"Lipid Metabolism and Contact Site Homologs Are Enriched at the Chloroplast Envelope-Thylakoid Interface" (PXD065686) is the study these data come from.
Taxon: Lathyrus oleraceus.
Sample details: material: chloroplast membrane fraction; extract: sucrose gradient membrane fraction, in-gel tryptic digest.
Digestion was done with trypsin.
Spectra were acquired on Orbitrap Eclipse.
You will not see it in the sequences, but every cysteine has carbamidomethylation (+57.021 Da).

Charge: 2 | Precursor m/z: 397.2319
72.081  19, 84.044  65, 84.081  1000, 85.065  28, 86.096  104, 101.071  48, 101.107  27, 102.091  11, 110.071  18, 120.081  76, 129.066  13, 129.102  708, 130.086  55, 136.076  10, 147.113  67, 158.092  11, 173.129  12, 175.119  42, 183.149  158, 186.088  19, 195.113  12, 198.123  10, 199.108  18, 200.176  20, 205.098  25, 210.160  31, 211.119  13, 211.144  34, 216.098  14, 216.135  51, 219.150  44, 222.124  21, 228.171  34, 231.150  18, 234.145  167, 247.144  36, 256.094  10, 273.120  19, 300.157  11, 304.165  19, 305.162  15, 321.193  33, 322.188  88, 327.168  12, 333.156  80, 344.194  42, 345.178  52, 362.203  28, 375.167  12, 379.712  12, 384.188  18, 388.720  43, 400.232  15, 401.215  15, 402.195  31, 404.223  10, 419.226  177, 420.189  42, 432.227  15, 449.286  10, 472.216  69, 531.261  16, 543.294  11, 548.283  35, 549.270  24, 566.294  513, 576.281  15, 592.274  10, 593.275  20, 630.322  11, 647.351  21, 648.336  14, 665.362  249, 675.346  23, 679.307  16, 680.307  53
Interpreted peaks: V immonium at 72.081, Q-NH3 immonium at 84.044, K-NH3 immonium at 84.081, Q immonium at 101.071, a1 at 101.107, F immonium at 120.081, y1-H2O at 129.102, y1-NH3 at 130.086, y1 at 147.113, a2 at 200.176, b2-H2O at 210.160, b2-NH3 at 211.144, y2-H2O at 216.135, b2 at 228.171, y2 at 234.145, internal GQS at 273.120, internal VFG at 304.165, internal FGQ at 333.156, y3-H2O at 344.194, y3-NH3 at 345.178, y3 at 362.203, p-NH3++ at 388.720, y4-H2O at 401.215, y4-NH3 at 402.195, y4 at 419.226, internal FGQS at 420.189, internal VFGQ at 432.227, b5-NH3 at 543.294, y5-H2O at 548.283, y5-NH3 at 549.270, y5 at 566.294, b6-NH3 at 630.322, b6 at 647.351, y6-NH3 at 648.336, y6 at 665.362
What it could be:
- KVFGQSK (0.99)
Chemical formula: C36H60N10O10
Intensity explained: 78%
Cleavages seen: 6 of 6
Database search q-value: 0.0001
Protein: SLH domain-containing protein (KIW84_022914, A0A9D4YFH8)
Residues: 317-323
Species: Pisum sativum
Observed mass: 792.449 Da